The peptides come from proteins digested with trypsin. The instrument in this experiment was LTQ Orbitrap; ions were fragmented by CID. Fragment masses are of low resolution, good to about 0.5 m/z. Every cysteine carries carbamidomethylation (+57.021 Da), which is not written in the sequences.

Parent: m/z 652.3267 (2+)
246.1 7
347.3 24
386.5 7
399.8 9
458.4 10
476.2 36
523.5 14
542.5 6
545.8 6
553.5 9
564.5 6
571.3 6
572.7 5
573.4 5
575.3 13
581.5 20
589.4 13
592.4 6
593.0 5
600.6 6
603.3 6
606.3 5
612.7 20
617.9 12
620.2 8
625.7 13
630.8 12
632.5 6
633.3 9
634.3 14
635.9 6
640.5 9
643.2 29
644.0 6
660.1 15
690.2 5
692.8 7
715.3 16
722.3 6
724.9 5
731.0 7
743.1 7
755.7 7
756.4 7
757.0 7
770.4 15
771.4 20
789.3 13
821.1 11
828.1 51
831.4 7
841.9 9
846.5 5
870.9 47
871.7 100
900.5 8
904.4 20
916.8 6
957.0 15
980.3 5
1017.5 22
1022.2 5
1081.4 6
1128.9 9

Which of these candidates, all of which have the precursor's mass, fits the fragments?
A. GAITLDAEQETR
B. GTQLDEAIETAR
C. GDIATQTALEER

B (GTQLDEAIETAR).

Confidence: very high
Labelled peaks: 246.1 y2; 347.3 y3; 476.2 y4; 589.4 y5; 660.1 y6; 789.3 y7; 904.4 y8; 1017.5 y9; 573.4 y10 2+; 715.3 b7; 828.1 b8; 571.3 y5-H2O; 771.4 y7-H2O